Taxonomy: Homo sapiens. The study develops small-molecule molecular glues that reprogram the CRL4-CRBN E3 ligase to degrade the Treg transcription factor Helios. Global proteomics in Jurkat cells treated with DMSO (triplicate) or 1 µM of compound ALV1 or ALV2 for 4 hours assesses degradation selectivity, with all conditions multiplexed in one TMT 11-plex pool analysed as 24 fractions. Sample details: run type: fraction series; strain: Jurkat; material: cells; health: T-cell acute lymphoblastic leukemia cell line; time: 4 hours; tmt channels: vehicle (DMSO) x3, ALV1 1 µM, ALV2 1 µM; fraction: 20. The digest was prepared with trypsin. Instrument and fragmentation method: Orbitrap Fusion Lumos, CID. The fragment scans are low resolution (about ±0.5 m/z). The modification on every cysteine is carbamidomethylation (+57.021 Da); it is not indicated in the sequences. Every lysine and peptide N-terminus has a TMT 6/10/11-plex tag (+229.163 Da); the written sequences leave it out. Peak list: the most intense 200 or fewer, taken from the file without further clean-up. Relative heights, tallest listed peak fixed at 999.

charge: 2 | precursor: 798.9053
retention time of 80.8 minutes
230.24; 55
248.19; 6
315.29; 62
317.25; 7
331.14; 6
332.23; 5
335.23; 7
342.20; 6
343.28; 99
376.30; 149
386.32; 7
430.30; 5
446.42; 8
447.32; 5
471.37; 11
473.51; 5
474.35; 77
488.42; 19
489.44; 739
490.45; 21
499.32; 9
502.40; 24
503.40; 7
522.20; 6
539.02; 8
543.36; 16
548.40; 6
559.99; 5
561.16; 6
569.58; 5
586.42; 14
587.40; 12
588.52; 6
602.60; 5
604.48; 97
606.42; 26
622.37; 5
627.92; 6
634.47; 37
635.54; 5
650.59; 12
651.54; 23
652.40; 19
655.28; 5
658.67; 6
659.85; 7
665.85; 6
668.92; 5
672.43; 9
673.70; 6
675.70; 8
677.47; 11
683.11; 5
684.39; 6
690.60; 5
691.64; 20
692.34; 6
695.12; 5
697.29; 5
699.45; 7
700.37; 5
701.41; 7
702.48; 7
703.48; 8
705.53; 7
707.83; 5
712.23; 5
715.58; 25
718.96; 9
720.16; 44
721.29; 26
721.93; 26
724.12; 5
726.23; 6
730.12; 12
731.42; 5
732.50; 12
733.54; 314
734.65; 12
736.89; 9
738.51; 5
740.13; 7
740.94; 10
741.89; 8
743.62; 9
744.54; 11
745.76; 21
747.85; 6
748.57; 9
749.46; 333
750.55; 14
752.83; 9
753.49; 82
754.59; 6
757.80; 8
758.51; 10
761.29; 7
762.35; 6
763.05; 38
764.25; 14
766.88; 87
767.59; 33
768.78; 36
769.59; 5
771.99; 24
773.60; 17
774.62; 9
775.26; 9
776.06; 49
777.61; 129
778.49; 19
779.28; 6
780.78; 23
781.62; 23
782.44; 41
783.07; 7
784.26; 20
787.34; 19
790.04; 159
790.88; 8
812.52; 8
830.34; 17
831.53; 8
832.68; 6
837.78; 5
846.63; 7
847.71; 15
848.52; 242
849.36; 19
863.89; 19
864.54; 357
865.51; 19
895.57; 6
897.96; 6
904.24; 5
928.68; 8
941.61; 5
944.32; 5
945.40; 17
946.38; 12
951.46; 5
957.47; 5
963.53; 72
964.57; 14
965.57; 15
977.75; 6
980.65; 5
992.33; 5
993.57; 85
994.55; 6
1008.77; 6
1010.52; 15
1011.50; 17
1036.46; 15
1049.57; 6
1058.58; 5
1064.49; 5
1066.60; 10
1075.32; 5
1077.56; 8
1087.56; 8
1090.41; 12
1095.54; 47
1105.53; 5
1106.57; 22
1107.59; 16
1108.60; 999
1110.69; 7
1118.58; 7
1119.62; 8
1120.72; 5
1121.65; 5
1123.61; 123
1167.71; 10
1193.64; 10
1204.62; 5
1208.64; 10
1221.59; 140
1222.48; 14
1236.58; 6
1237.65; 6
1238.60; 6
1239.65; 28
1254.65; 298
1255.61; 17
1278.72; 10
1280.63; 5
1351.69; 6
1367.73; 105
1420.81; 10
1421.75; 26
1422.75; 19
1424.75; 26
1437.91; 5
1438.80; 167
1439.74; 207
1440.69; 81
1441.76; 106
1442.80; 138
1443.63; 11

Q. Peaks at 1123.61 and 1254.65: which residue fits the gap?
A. The residue matching the gap of 131.04 is methionine (M), residue mass 131.04.

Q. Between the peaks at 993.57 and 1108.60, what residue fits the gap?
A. The gap amounts to 115.03; the matching residue is aspartate (D) at residue mass 115.03.

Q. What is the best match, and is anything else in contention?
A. IMCDDEDIK
Probability: 0.99
Also possible: none

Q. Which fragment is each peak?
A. y1+ = 376.30; y2+ = 489.44; y3+ = 604.48; y4+ = 733.54; y5+ = 848.52; y6+ = 963.53; y7+ = 1123.61; y8+ = 1254.65; b1+ = 343.28; b2+ = 474.35; b3+ = 634.47; b4+ = 749.46; b5+ = 864.54; b6+ = 993.57; b7+ = 1108.60; b8+ = 1221.59; y4-H2O+ = 715.58; y7-NH3+ = 1106.57; a1+ = 315.29; a3+ = 606.42; parent-H2O++ = 790.04; y2+ 13C = 490.45; b3+ 13C = 635.54; y4+ 13C = 734.65; b4+ 13C = 750.55; y5+ 13C = 849.36; b5+ 13C = 865.51; y6+ 13C = 964.57; b6+ 13C = 994.55; y7-NH3+ 13C = 1107.59; b8+ 13C = 1222.48; y8+ 13C = 1255.61

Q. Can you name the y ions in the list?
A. y1, y2, y3, y4, y5, y6, y7 and y8.